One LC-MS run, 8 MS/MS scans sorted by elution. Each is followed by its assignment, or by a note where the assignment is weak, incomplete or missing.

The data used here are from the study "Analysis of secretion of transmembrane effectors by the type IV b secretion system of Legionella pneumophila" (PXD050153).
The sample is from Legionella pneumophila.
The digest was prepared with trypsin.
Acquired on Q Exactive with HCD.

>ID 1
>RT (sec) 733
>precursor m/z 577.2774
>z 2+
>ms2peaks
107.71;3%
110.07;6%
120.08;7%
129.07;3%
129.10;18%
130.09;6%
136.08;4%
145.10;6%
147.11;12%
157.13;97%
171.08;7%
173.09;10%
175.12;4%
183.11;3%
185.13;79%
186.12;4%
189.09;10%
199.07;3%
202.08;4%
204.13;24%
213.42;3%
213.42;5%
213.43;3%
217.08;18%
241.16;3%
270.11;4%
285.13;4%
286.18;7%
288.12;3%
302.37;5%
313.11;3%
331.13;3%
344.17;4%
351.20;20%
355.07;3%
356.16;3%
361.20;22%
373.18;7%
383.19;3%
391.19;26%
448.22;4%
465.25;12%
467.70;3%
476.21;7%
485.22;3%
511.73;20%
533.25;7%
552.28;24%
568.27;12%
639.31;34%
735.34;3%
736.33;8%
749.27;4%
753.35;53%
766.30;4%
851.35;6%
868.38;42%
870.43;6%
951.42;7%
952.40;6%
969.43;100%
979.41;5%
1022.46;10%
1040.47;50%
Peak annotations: y1 +K = 147.11; y2 +G = 204.13; y3 +F = 351.20; y4 +N = 465.25; y5 +S = 552.28; y6 +S = 639.31; y7 +N = 753.35; y8 +D = 868.38; y9 +T = 969.43; y9²⁺ = 485.22; y10 +A = 1040.47; b2 +IA = 185.13; b3 +T = 286.18; y1-H2O = 129.10; y1-NH3 = 130.09; y2-H2O = 186.12; y4-NH3 = 448.22; y7-H2O = 735.34; y7-NH3 = 736.33; y8-NH3 = 851.35; y9-H2O = 951.42; y9-NH3 = 952.40; y9-H2O²⁺ = 476.21; y10-H2O = 1022.46; y10-H2O²⁺ = 511.73; b4-H2O = 383.19; a2 = 157.13; precursor-H2O²⁺ = 568.27; AT-CO internal = 145.10; AT internal = 173.09; TD-CO internal = 189.09; TD-H2O internal = 199.07; NS internal = 202.08; TD internal = 217.08; ATD-H2O internal = 270.11; ATD internal = 288.12; TDN-H2O internal = 313.11; TDN internal = 331.13; immonium F = 120.08
Candidate: IATDNSSNFGK - 50%; alternatively LATDNSSNFGK - 50%
These differ only by I and L, which have the same mass.

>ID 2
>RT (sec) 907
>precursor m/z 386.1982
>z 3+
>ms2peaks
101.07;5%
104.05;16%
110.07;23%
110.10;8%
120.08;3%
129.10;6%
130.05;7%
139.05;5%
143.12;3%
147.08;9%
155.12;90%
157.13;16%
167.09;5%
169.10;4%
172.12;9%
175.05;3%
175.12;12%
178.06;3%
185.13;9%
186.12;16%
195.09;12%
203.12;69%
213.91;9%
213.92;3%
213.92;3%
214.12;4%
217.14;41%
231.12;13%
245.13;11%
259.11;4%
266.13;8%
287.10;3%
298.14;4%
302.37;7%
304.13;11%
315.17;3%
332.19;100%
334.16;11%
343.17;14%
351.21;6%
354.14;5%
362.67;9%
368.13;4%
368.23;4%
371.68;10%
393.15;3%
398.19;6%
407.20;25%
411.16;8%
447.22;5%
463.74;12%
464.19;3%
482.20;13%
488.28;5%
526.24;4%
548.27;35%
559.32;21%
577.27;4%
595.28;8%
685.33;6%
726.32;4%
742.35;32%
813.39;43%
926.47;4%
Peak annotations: y1 +R = 175.12; y3 +D(me)E(me) = 447.22; y4 +T = 548.27; y5 +H = 685.33; y5²⁺ = 343.17; y6 +G = 742.35; y6²⁺ = 371.68; y7 +A = 813.39; y7²⁺ = 407.20; y8 +I = 926.47; y8²⁺ = 463.74; b2 +VM = 231.12; y4-NH3²⁺ = 266.13; y5-H2O²⁺ = 334.16; y6-H2O²⁺ = 362.67; y7-H2O²⁺ = 398.19; a2 = 203.12; IA-CO internal = 157.13; GH-CO internal = 167.09; IA internal = 185.13; GH internal = 195.09; MI-CO internal = 217.14; MI internal = 245.13; immonium M = 104.05; immonium H = 110.07
Candidate: VMIAGHTD(me)E(me)R - 60%; alternatively VMIAGHTDE(me)R(me) - 30%
Same sequence; the site is what is uncertain.

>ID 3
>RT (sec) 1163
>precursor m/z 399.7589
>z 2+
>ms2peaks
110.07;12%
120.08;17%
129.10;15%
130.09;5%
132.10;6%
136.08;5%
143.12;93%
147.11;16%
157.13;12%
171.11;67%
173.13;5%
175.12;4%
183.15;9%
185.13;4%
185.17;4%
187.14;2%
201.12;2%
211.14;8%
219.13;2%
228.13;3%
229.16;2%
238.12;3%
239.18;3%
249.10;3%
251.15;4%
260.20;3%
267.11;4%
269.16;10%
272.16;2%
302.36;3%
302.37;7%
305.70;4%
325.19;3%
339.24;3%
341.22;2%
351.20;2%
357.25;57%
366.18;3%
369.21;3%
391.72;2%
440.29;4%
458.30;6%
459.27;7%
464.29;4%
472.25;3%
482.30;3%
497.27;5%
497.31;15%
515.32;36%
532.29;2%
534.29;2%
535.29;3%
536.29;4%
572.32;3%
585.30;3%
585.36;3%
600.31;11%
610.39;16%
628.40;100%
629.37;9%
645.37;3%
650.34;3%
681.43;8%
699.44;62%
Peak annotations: y1 +K = 147.11; y2 +I = 260.20; y3 +P = 357.25; y4 +T = 458.30; y5 +G = 515.32; y6 +L = 628.40; y7 +A = 699.44; b2 +VA = 171.11; b4 +LG = 341.22; y1-H2O = 129.10; y1-NH3 = 130.09; y3-H2O = 339.24; y4-H2O = 440.29; y5-H2O = 497.31; y6-H2O = 610.39; y6-H2O²⁺ = 305.70; y7-H2O = 681.43; a2 = 143.12; AL-CO internal = 157.13; PI-CO internal = 183.15; AL internal = 185.13; PI internal = 211.14; LGT internal = 272.16; LGTP internal = 369.21
Candidate: VALGTPIK - 99%

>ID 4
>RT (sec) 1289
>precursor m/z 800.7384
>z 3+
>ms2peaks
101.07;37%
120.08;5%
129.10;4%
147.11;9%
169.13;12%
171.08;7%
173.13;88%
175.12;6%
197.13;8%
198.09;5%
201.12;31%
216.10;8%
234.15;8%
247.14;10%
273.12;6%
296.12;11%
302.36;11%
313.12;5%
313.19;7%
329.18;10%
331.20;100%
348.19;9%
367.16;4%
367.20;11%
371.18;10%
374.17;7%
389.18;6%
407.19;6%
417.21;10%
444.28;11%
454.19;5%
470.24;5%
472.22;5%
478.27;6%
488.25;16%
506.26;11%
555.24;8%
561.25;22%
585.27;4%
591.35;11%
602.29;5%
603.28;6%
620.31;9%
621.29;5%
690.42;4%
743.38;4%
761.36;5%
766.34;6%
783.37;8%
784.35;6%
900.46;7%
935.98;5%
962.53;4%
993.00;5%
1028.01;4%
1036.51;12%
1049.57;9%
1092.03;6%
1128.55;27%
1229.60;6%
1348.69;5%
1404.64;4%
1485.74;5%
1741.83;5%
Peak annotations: y1 +K = 147.11; y2 +S = 234.15; y3 +P = 331.20; y4 +I = 444.28; y5 +F = 591.35; y6 +V = 690.42; y9 +GNT = 962.53; y10 +S = 1049.57; y13 +NNA = 1348.69; y14 +H = 1485.74; y14²⁺ = 743.38; y17²⁺ +SQV = 900.46; y18²⁺ +A = 935.98; y19²⁺ +N = 993.00; y20²⁺ +S = 1036.51; b2 +SL = 201.12; b3 +Q = 329.18; y1-H2O = 129.10; y3-H2O = 313.19; y20-NH3²⁺ = 1028.01; y21-NH3²⁺ = 1092.03; a2 = 173.13; QS-H2O internal = 198.09; QS internal = 216.10; VF internal = 247.14; SNA internal = 273.12; TVF internal = 348.19; immonium Q = 101.07; immonium F = 120.08
Candidate: SLQSNASQVHNNASGNTVFIPSK - 99%

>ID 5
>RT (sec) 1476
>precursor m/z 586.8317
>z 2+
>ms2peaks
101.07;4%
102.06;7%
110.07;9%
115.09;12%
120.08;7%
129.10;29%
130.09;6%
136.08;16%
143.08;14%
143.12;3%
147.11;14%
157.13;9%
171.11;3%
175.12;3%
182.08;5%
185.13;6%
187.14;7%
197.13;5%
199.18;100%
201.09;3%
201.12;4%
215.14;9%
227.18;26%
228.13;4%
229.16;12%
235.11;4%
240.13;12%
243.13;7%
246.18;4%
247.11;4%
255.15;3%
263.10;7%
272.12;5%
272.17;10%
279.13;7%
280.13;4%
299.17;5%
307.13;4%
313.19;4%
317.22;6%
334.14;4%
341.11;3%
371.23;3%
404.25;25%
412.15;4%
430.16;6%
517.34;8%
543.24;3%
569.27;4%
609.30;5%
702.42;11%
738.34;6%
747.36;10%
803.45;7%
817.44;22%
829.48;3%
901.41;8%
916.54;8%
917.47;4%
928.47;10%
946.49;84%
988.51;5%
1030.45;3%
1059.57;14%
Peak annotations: y1 +K = 147.11; y3 +GL = 317.22; y4 +S = 404.25; y5 +I = 517.34; y7 +NA = 702.42; y8 +D = 817.44; y9 +Q(deam) = 946.49; y10 +I = 1059.57; b2 +II = 227.18; y1-H2O = 129.10; y1-NH3 = 130.09; y9-H2O = 928.47; a2 = 199.18; GL-CO internal = 143.12; AI-CO internal = 157.13; GL internal = 171.11; AI internal = 185.13; IS internal = 201.12; IQ(deam)-CO internal = 215.14; IQ(deam) internal = 243.13; NAI internal = 299.17; ISGL internal = 371.23; Q(deam)DNA internal = 430.16
Candidate: IIQ(deam)DNAISGLK - 99%

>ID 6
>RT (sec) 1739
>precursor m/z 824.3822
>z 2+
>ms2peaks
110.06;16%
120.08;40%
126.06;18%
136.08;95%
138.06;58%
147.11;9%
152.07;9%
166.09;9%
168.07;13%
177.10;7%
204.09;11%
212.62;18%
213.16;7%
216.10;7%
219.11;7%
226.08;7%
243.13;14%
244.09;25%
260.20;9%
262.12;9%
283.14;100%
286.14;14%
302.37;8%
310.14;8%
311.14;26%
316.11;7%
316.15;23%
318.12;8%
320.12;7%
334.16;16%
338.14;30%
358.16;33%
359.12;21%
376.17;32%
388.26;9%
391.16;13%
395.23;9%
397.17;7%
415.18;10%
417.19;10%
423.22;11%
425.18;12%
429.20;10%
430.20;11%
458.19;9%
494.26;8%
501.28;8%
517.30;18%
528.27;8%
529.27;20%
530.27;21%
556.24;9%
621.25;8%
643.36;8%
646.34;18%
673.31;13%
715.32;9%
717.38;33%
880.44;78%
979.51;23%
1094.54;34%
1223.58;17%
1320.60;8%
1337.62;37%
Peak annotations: y1 +K = 147.11; y2 +L = 260.20; y3 +Q = 388.26; y4 +E = 517.30; y5 +E = 646.34; y6 +A = 717.38; y7 +Y = 880.44; y8 +V = 979.51; y9 +D = 1094.54; y10 +E = 1223.58; y11 +N = 1337.62; b2 +YF = 311.14; b3 +N = 425.18; y11-NH3 = 1320.60; a2 = 283.14; NE-CO internal = 216.10; NE-H2O internal = 226.08; NE internal = 244.09; FN internal = 262.12; NED internal = 359.12; FNE internal = 391.16; NEDV internal = 458.19; immonium F = 120.08; immonium Y = 136.08
Candidate: YFNEDVYAEEQLK - 99%

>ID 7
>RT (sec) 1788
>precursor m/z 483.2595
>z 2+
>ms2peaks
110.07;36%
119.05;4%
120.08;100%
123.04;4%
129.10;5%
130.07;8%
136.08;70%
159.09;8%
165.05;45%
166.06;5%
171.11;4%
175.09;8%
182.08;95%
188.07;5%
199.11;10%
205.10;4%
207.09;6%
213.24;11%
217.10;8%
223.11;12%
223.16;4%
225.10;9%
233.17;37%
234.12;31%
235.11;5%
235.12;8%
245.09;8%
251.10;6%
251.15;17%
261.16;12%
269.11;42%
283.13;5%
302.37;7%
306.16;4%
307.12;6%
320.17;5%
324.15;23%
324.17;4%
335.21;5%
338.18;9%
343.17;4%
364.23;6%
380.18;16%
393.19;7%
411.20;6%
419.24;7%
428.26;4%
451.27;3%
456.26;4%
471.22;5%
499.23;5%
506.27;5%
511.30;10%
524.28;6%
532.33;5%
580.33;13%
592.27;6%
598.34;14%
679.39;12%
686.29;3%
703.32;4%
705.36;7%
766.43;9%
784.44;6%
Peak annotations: y1 +Y = 182.08; y2 +S = 269.11; y5 +HSV = 592.27; y6 +I = 705.36; b2 +FL = 261.16; b4 +IH = 511.30; b5 +S = 598.34; b7 +VS = 784.44; y2-H2O = 251.10; b5-H2O = 580.33; b6-H2O = 679.39; b7-H2O = 766.43; a2 = 233.17; HS-H2O internal = 207.09; IH-CO internal = 223.16; HS internal = 225.10; IH internal = 251.15; HSV-H2O internal = 306.16; IHS-H2O internal = 320.17; HSV internal = 324.17; IHS internal = 338.18; LIH internal = 364.23; HSVS internal = 411.20; LIHS internal = 451.27; immonium H = 110.07; immonium F = 120.08; immonium Y = 136.08
Candidate: FLIHSVSY - 99%

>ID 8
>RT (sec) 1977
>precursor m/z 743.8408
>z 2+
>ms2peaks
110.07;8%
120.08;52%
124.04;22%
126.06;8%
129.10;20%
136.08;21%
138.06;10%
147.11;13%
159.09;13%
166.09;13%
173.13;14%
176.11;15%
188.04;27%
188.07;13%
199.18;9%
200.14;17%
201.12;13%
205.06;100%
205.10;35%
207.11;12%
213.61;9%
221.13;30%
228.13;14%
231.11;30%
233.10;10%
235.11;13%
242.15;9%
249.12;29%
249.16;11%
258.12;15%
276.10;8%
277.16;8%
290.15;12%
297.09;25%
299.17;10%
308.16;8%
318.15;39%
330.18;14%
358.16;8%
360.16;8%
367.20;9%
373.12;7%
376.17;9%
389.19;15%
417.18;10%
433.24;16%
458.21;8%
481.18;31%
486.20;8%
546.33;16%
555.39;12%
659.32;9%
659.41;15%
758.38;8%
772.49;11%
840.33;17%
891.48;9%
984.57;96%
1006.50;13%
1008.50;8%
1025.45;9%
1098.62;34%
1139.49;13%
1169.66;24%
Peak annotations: y2 +M(ox)M = 297.09; y4 +PS = 481.18; y7 +PFD = 840.33; y9 +GK = 1025.45; y10 +N = 1139.49; b2 +FT = 249.12; b8 = 891.48; b9 +D = 1006.50; y2-CH4SO = 233.10; y4-CH4SO = 417.18; b2-H2O = 231.11; b3-H2O = 330.18; a2 = 221.13; PFD internal = 360.16; immonium F = 120.08
Candidate: FTVNGKPFDPSM(ox)M - 75%; alternatively FTVNGKPFDPSMM(ox) - 20%
Same sequence; the site is what is uncertain.